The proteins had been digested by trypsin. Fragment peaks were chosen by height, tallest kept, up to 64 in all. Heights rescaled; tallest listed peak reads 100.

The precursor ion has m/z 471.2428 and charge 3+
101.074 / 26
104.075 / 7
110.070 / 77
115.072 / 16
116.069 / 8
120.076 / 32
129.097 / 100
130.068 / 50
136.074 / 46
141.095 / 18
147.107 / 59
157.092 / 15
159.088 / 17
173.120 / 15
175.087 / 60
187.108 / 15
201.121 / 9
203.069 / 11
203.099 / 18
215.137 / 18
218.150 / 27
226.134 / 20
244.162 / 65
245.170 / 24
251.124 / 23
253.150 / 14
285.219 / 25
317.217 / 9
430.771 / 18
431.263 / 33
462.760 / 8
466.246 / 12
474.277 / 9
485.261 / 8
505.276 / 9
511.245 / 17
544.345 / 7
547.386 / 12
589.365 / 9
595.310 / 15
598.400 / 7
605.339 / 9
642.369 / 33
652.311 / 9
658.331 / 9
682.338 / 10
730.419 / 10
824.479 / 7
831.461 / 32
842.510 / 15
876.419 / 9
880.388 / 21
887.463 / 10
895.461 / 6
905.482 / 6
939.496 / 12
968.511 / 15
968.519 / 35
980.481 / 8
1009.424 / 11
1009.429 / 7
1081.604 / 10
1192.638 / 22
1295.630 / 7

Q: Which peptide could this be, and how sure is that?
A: DSQLHGETINVAK [high, 99%]

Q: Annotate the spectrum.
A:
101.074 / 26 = none
104.075 / 7 = none
110.070 / 77 = H immonium
115.072 / 16 = none
116.069 / 8 = none
120.076 / 32 = none
129.097 / 100 = none
130.068 / 50 = none
136.074 / 46 = none
141.095 / 18 = none
147.107 / 59 = none
157.092 / 15 = none
159.088 / 17 = none
173.120 / 15 = none
175.087 / 60 = none
187.108 / 15 = none
201.121 / 9 = y2-NH3
203.069 / 11 = b2
203.099 / 18 = none
215.137 / 18 = none
218.150 / 27 = y2
226.134 / 20 = none
244.162 / 65 = none
245.170 / 24 = none
251.124 / 23 = none
253.150 / 14 = none
285.219 / 25 = none
317.217 / 9 = y3
430.771 / 18 = none
431.263 / 33 = y4
462.760 / 8 = none
466.246 / 12 = int SQLH
474.277 / 9 = none
485.261 / 8 = none
505.276 / 9 = none
511.245 / 17 = none
544.345 / 7 = y5
547.386 / 12 = none
589.365 / 9 = none
595.310 / 15 = none
598.400 / 7 = none
605.339 / 9 = y11++
642.369 / 33 = none
652.311 / 9 = none
658.331 / 9 = none
682.338 / 10 = none
730.419 / 10 = none
824.479 / 7 = none
831.461 / 32 = y8
842.510 / 15 = none
876.419 / 9 = none
880.388 / 21 = none
887.463 / 10 = none
895.461 / 6 = none
905.482 / 6 = none
939.496 / 12 = none
968.511 / 15 = none
968.519 / 35 = y9
980.481 / 8 = none
1009.424 / 11 = none
1009.429 / 7 = none
1081.604 / 10 = y10
1192.638 / 22 = y11-NH3
1295.630 / 7 = none

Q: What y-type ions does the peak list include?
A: y2, y3, y4, y5, y8, y9, y10 and y11.